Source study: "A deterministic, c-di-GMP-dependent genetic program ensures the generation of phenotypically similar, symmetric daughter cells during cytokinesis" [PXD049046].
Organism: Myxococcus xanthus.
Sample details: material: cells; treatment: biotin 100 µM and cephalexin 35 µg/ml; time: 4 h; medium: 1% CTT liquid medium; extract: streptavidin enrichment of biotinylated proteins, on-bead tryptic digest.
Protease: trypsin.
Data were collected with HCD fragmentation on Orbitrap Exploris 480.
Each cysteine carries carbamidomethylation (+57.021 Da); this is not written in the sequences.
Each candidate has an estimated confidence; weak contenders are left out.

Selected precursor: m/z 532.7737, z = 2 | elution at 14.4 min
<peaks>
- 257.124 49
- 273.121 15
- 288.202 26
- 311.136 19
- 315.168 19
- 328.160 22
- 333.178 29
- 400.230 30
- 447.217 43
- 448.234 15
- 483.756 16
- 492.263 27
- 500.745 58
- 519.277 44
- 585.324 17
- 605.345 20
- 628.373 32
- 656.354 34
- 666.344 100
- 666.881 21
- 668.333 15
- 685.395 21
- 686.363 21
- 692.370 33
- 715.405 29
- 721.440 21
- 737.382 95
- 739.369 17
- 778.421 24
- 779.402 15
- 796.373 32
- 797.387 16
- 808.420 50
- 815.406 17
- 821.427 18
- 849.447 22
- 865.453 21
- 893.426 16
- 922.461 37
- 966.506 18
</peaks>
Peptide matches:
1) AANAAFSVEGK - confident
PTMs: none; Monoisotopic mass: 1063.5298 Da; Mass error: +2.8 ppm; Share of listed intensity explained: 39%; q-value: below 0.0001; Source protein: Acetyl-CoA carboxylase biotin carboxyl carrier protein subunit (BHS09_05700, A0AAE6FWP3); Observed mass: 1063.533 Da; Residues whose order the peaks leave open: S7-V8, E9-K11
Identified fragments:
<peaks>
- 257.124 49 <b3>
- 273.121 15 <n/a>
- 288.202 26 <n/a>
- 311.136 19 <b4-NH3>
- 315.168 19 <y3-H2O>
- 328.160 22 <b4>
- 333.178 29 <y3>
- 400.230 30 <n/a>
- 447.217 43 <n/a>
- 448.234 15 <n/a>
- 483.756 16 <n/a>
- 492.263 27 <n/a>
- 500.745 58 <n/a>
- 519.277 44 <y5>
- 585.324 17 <n/a>
- 605.345 20 <n/a>
- 628.373 32 <n/a>
- 656.354 34 <n/a>
- 666.344 100 <y6>
- 666.881 21 <n/a>
- 668.333 15 <n/a>
- 685.395 21 <n/a>
- 686.363 21 <n/a>
- 692.370 33 <n/a>
- 715.405 29 <n/a>
- 721.440 21 <n/a>
- 737.382 95 <y7>
- 739.369 17 <n/a>
- 778.421 24 <n/a>
- 779.402 15 <n/a>
- 796.373 32 <n/a>
- 797.387 16 <n/a>
- 808.420 50 <y8>
- 815.406 17 <n/a>
- 821.427 18 <n/a>
- 849.447 22 <n/a>
- 865.453 21 <n/a>
- 893.426 16 <n/a>
- 922.461 37 <y9>
- 966.506 18 <n/a>
</peaks>